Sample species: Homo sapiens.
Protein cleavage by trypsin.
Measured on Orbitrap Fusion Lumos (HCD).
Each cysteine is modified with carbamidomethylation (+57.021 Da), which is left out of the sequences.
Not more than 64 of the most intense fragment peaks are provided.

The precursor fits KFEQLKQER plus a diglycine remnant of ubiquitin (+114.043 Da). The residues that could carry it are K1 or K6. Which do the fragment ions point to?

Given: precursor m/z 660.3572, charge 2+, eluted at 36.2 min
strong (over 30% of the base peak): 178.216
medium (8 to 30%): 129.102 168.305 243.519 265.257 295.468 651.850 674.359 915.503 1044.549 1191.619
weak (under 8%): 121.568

So it is K6: KFEQLK(gg)QER. Ion(s) y6+ at 915.503, y7+ at 1044.549 and y8+ at 1191.619: match for K6, no match for K1.

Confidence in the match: very strong
Peak assignments:
651.850  p-NH3++
674.359  y4+
915.503  y6+
1044.549  y7+
1191.619  y8+